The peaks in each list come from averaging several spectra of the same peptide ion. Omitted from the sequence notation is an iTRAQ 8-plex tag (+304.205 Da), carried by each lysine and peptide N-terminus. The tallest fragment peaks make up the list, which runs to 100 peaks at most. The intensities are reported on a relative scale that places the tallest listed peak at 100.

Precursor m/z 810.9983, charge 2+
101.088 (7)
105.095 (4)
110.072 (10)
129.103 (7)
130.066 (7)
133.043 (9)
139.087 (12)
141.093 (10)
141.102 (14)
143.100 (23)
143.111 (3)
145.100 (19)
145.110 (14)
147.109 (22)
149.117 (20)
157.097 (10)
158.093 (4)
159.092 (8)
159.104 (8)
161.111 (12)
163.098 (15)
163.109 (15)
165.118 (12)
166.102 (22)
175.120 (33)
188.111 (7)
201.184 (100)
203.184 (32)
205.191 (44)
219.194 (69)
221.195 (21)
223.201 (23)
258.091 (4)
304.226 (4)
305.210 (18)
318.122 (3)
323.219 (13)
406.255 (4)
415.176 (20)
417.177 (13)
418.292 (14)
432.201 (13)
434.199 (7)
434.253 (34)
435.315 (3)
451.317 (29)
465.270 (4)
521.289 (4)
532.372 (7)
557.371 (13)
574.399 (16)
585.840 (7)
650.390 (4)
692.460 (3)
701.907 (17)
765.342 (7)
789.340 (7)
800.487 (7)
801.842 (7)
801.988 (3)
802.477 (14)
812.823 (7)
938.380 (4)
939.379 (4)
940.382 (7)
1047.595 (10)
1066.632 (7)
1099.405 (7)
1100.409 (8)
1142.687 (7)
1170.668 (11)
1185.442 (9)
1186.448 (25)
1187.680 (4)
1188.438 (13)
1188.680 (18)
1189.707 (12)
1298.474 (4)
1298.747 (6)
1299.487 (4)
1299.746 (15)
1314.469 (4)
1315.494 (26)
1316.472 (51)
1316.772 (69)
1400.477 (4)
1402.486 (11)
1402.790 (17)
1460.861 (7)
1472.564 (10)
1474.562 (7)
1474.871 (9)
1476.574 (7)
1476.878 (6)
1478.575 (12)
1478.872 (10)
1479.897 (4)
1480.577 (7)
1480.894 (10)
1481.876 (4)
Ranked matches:
1. LRPEELQK	0.90
Calculated mass: 1619.9820 Da
Matched intensity: 11%
Matched peaks: y1 +K at 451.32 | y3 +LQ at 692.46 | y6 +PEE at 1047.60 | b1 +L at 418.29 | b2 +R at 574.40 | b4 +PE at 800.49 | b5^2 +E at 465.27 | b7 +LQ at 1170.67 | b7^2 at 585.84 | b2-NH3 at 557.37 | a7 at 1142.69 | parent-H2O^2 at 801.99 | parent-NH3^2 at 802.48 | intact tag at 305.21

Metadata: The material is from Escherichia coli. Which fragmentation method? HCD.